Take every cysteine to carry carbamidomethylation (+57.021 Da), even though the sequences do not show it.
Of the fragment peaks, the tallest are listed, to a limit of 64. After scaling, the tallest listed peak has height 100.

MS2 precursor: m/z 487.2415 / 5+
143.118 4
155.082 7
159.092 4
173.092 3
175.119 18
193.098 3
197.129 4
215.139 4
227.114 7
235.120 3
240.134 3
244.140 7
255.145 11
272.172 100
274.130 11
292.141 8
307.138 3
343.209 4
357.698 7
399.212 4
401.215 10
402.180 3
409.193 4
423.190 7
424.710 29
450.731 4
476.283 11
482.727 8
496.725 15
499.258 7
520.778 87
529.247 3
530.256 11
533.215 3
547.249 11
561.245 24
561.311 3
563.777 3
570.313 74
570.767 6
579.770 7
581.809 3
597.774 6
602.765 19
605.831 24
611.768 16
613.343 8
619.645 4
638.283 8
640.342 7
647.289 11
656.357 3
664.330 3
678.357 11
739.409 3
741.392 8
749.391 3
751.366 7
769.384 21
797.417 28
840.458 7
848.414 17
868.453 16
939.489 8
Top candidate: GPHSM[+15.9949]RYFETAVSRPGLEEPR (confidence 99%)
Modified residues: oxidation on M5
Elemental formula: C105H162N32O33S
Calculated monoisotopic mass: 2431.1703 Da
Error: +0.3 ppm
Share of listed intensity explained: 65%
Source protein: H-2 class I histocompatibility antigen, D-B alpha chain (H2-D1, P01899)
Taxon: Mus musculus
Measured neutral mass: 2431.171 Da
Identified fragments: b2 155.082; TA internal 173.092; y1 175.119; PH internal 235.120; SR internal 244.140; y2-17 255.145; y2 272.172; b3-18 274.130; b3 292.141; VSR internal 343.209; y7(2+) 399.212; y3 401.215; b7(2+) 423.190; b8(2+) 496.725; y9(2+) 520.778; y4 530.256; b9(2+) 561.245; y10-18(2+) 561.311; y10(2+) 570.313; b10-18(2+) 602.765; y11(2+) 605.831; b10(2+) 611.768; b11-18(2+) 638.283; b11(2+) 647.289; y12(2+) 656.357; y7 797.417

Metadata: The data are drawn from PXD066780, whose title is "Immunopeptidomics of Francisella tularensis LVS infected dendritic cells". Digestion protocol: none (no protease). Data acquired on Q Exactive.